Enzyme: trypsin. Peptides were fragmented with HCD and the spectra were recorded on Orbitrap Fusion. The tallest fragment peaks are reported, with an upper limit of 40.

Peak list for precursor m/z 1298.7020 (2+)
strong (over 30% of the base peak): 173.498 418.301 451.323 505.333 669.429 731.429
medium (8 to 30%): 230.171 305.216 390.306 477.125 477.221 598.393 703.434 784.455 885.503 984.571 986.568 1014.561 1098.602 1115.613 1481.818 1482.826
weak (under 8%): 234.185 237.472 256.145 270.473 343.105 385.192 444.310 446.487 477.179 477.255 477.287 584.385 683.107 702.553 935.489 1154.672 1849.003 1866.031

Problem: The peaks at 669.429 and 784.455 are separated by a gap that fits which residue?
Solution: That is a gap of 115.026, so it matches aspartate (D) (residue mass 115.027).

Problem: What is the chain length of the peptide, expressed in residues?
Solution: It contains 18 residues.

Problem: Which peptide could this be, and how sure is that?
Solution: [TMTpro]-LSPEPWTPETGLVTDAFK[TMTpro]
Match confidence: strong

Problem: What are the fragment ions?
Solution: 305.22 whole tag, 385.19 internal-PWT, 390.31 a1, 418.30 b1, 451.32 y1, 505.33 b2, 598.39 y2, 669.43 y3, 703.43 a4, 731.43 b4, 784.46 y4, 885.50 y5, 984.57 y6, 986.57 a6, 1014.56 b6, 1115.61 b7, 1154.67 y8, 1481.82 y11

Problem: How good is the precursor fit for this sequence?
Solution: Theoretical m/z 1298.7114; mass error -7.2 ppm.